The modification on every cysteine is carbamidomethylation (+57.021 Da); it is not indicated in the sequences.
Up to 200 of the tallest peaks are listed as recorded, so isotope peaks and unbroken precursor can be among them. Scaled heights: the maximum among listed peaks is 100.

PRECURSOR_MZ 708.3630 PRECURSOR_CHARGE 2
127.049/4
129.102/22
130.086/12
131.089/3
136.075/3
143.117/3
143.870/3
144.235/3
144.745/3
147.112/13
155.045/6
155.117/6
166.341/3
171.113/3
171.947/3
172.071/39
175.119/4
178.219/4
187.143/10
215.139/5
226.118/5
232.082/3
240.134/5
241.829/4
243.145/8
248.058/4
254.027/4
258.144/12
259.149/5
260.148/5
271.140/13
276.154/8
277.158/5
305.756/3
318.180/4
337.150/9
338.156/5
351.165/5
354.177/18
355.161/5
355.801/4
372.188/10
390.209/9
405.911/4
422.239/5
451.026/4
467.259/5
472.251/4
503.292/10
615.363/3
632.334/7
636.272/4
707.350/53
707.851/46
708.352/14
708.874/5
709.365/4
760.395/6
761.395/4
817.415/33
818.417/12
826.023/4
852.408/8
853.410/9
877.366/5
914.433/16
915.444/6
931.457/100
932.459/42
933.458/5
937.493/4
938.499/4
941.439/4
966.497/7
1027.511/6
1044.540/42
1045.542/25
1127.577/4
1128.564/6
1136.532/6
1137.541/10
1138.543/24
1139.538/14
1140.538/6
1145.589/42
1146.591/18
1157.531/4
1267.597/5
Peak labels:
| m/z | ion |
|---|---|
| 155.05 | b2-NH3 |
| 172.07 | b2 |
| 175.12 | y1 |
| 187.14 | int TI-CO |
| 215.14 | int TI |
| 243.15 | a3 |
| 271.14 | b3 |
| 354.18 | b4-H2O |
| 355.16 | b4-NH3 |
| 372.19 | b4 |
| 390.21 | y3 |
| 467.26 | b5-H2O |
| 503.29 | y4 |
| 632.33 | y5 |
| 760.40 | y6 |
| 761.40 | y6 isotope |
| 817.42 | y7 |
| 818.42 | y7 isotope |
| 914.43 | y8-NH3 |
| 915.44 | y8-NH3 isotope |
| 931.46 | y8 |
| 932.46 | y8 isotope |
| 933.46 | y8 2nd isotope |
| 1027.51 | y9-NH3 |
| 1044.54 | y9 |
| 1045.54 | y9 isotope |
| 1127.58 | y10-H2O |
| 1128.56 | y10-NH3 |
| 1145.59 | y10 |
| 1146.59 | y10 isotope |
Leading candidate: GNVTINGQELNTR, secure, 99%
Modifications: none | Elemental formula: C57H98N20O22 | Calculated monoisotopic mass: 1414.7165 Da | Mass error: -3.5 ppm | From protein: Pirin domain protein (Fjoh_1735, A5FJ59) | Protein positions: 196-208 | Taxon: Flavobacterium johnsoniae | Precursor neutral mass: 1414.711 Da | Residues the ladder does not order: G1-N2, N11-T12

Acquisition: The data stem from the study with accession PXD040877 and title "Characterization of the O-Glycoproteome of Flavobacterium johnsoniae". The biological source of the sample is Flavobacterium johnsoniae UW101. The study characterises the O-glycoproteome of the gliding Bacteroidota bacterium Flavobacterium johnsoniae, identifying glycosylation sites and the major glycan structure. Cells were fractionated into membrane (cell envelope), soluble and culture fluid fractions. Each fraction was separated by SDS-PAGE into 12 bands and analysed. For digestion, trypsin was used. Recorded on Orbitrap Fusion Lumos.